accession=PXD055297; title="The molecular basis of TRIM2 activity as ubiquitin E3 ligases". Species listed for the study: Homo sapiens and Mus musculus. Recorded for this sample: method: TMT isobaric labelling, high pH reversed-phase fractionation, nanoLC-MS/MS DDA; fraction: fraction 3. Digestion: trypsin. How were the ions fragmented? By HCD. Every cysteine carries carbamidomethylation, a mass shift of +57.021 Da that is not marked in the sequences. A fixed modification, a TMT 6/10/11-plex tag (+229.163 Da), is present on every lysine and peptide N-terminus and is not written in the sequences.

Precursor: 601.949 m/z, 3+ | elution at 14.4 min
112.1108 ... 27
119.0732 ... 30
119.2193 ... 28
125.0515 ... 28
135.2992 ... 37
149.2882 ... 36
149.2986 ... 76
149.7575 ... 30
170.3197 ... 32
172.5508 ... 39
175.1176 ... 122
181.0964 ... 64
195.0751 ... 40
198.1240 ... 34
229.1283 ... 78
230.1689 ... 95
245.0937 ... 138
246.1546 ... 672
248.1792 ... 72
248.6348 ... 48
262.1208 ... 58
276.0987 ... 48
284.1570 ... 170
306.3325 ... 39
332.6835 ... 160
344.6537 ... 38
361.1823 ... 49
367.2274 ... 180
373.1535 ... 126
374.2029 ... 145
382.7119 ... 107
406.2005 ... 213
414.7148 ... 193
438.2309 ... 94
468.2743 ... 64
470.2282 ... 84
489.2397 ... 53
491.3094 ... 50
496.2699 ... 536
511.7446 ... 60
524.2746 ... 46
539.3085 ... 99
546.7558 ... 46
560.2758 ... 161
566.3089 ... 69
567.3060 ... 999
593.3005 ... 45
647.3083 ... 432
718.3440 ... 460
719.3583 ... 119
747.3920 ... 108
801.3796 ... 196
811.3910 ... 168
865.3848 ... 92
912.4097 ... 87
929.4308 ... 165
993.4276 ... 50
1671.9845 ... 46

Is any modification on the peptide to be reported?
Yes, the peptide bears oxidation on M5 and oxidation on M7.

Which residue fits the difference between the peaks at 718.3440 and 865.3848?
Measured gap 147.0408 versus residue mass 147.0354: a match to methionine (M) with oxidation.

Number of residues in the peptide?
Number of residues: 14.

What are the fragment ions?
175.1176 = y1 +R, 246.1546 = y2 +A, 361.1823 = y3 +D, 181.0964 = y3^2, 489.2397 = y4 +Q, 560.2758 = y5 +A, 647.3083 = y6 +S, 718.3440 = y7 +A, 865.3848 = y8 +M[Oxidation], 993.4276 = y9 +Q, 367.2274 = b1 +H, 496.2699 = b2 +E, 248.6348 = b2^2, 567.3060 = b3 +A, 284.1570 = b3^2, 332.6835 = b4^2 +P, 811.3910 = b5 +M[Oxidation], 406.2005 = b5^2, 470.2282 = b6^2 +Q, 229.1283 = y2-NH3, 801.3796 = y8-CH4SO, 747.3920 = b5-CH4SO, 468.2743 = a2, 539.3085 = a3, 245.0937 = internal PM[Oxidation], 276.0987 = internal M[Oxidation]Q, 373.1535 = internal PM[Oxidation]Q, 230.1689 = whole tag

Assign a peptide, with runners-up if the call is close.
HEAPM[Oxidation]QM[Oxidation]ASAQDAR
Assignment confidence: 99%
Other contenders: none

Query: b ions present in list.
b1, b2, b3, b4, b5 and b6.

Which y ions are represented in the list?
y1, y2, y3, y4, y5, y6, y7, y8 and y9.